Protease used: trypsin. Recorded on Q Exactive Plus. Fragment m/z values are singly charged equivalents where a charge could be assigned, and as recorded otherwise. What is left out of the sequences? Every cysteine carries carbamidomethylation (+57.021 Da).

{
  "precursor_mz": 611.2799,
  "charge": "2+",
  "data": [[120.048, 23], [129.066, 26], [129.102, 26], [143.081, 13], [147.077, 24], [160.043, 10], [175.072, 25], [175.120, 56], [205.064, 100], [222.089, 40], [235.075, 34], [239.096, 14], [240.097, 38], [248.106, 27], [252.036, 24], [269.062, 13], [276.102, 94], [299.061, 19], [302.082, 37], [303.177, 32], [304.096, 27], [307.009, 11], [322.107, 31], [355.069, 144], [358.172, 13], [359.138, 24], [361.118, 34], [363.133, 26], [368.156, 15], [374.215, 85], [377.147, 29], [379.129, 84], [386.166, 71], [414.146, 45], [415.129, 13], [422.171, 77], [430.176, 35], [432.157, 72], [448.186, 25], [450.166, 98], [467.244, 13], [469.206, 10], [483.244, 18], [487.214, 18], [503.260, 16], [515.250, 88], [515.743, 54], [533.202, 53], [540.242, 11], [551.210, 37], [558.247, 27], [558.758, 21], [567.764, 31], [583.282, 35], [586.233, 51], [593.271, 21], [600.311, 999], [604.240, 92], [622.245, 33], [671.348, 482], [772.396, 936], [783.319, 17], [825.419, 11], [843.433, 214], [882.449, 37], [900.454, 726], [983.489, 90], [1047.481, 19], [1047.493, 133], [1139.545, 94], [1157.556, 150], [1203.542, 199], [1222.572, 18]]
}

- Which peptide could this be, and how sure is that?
  SSM[+15.9949]GATAPEAQR
Estimated confidence: confident

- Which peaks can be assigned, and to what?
  y1	175.12
y2	303.18
y3	374.22
y4	503.26
y5	600.31
y6	671.35
y7	772.40
y8	843.43
y9	900.45
y10	1047.49
y11^2	567.76
b2	175.07
b3	322.11
b4	379.13
b5	450.17
b6	551.21
b7	622.25
y5-NH3	583.28
y8-H2O	825.42
y9-H2O	882.45
y10-CH4SO	983.49
y11-H2O^2	558.76
b3-H2O	304.10
b4-H2O	361.12
b5-CH4SO	386.17
b5-H2O	432.16
b6-CH4SO	487.21
b6-H2O	533.20
b7-H2O	604.24
a2	147.08
a5	422.17
int GA	129.07
int M[+15.9949]G	205.06
int SM[+15.9949]	235.08
int M[+15.9949]GA	276.10
int SM[+15.9949]GA	363.13
int M[+15.9949]GAT	377.15

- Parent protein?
  Protrudin (ZFYVE27, Q5T4F4), residues 385 to 396.